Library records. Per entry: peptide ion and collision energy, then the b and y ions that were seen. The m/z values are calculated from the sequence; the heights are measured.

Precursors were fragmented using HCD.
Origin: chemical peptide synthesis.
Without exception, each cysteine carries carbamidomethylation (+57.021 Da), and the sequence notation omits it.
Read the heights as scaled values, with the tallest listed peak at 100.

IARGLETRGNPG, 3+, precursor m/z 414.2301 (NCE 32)
173.092 35 [y2+]
185.128 2 [b2+]
320.692 1 [b6++]
341.230 3 [b3+]
398.251 3 [b4+]
449.267 7 [b8++]
477.778 9 [b9++]
511.335 4 [b5+]
528.781 2 [y10++]
534.799 100 [b10++]
564.299 15 [y11++]
601.305 4 [y6+]
640.378 11 [b6+]
730.348 2 [y7+]
741.425 1 [b7+]

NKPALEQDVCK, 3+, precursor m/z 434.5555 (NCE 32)
147.113 20 [y1+]
206.121 1 [b4++]
243.145 16 [b2+]
261.123 1 [y4++]
307.143 100 [y2+]
325.152 4 [y5++]
327.184 1 [b6++]
340.198 2 [b3+]
406.212 34 [y3+]
411.235 78 [b4+]
521.239 52 [y4+]
524.319 38 [b5+]
530.261 4 [y9++]
594.308 2 [y10++]
649.297 27 [y5+]
653.362 8 [b6+]
778.340 13 [y6+]
891.424 5 [y7+]
896.447 1 [b8+]
962.461 3 [y8+]
1059.514 1 [y9+]

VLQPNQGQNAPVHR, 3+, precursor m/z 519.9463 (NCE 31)
175.119 13 [y1+]
213.160 26 [b2+]
254.653 8 [y4++]
290.172 2 [y5++]
312.178 12 [y2+]
341.218 15 [b3+]
347.193 1 [y6++]
411.246 3 [y3+]
439.733 5 [y8++]
503.762 6 [y9++]
508.299 67 [y4+]
560.784 9 [y10++]
579.336 13 [y5+]
609.310 100 [y11++]
673.340 3 [y12++]
693.379 20 [y6+]
729.882 1 [y13++]
821.438 4 [y7+]
865.453 1 [b8+]
878.459 19 [y8+]
979.496 1 [b9+]
1006.518 7 [y9+]
1120.561 5 [y10+]
1217.613 2 [y11+]

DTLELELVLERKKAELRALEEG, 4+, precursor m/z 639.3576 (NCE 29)
205.082 2 [y2+]
217.082 39 [b2+]
330.166 5 [b3+]
459.209 7 [b4+]
547.981 2 [y14+++]
558.306 7 [y10++]
581.004 2 [y15+++]
618.698 10 [y16+++]
656.361 3 [b11++]
661.713 22 [y17+++]
699.407 69 [y18+++]
700.404 10 [y12++]
742.422 82 [y19+++]
764.926 5 [y13++]
780.116 100 [y20+++]
784.116 3 [b20+++]
784.456 2 [b13++]
821.468 21 [y14++]
827.130 3 [b21+++]
871.002 18 [y15++]
927.544 13 [y16++]
987.511 5 [y9+]
992.065 13 [y17++]
1048.607 10 [y18++]
1113.129 2 [y19++]

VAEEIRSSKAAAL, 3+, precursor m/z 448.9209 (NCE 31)
132.102 6 [y1+]
171.113 15 [b2+]
203.139 10 [y2+]
274.176 2 [y3+]
300.155 1 [b3+]
345.213 1 [y4+]
402.240 1 [y8++]
458.782 9 [y9++]
500.775 1 [b9++]
523.304 10 [y10++]
536.293 1 [b10++]
560.340 1 [y6+]
571.812 1 [b11++]
587.825 53 [y11++]
623.344 100 [y12++]
647.372 1 [y7+]
803.473 1 [y8+]
916.557 1 [y9+]
1045.600 1 [y10+]

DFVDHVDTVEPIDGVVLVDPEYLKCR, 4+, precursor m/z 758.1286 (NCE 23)
175.119 1 [y1+]
263.103 4 [b2+]
335.150 1 [y2+]
362.171 1 [b3+]
463.245 1 [y3+]
464.583 1 [y11+++]
465.204 3 [b8++]
483.247 13 [y7++]
514.738 5 [b9++]
540.761 4 [y8++]
576.329 1 [y4+]
579.259 16 [b10++]
590.295 19 [y9++]
592.650 1 [y15+++]
614.257 1 [b5+]
625.001 100 [y16+++]
627.786 13 [b11++]
646.837 24 [y10++]
668.015 5 [y17+++]
684.328 2 [b12++]
696.371 46 [y11++]
713.325 3 [b6+]
739.392 2 [y5+]
741.841 2 [b13++]
745.905 6 [y12++]
770.352 8 [b14++]
774.416 26 [y13++]
819.886 5 [b15++]
828.352 4 [b7+]
831.930 44 [y14++]
869.420 3 [b16++]
888.472 7 [y15++]
923.137 2 [y24+++]
925.962 1 [b17++]
929.400 13 [b8+]
936.998 57 [y16++]
965.487 6 [y7+]
1001.519 10 [y17++]
1028.468 17 [b9+]
1080.514 3 [y8+]
1157.511 41 [b10+]
1179.583 2 [y9+]
1292.667 1 [y10+]
1367.648 1 [b12+]
1539.696 1 [b14+]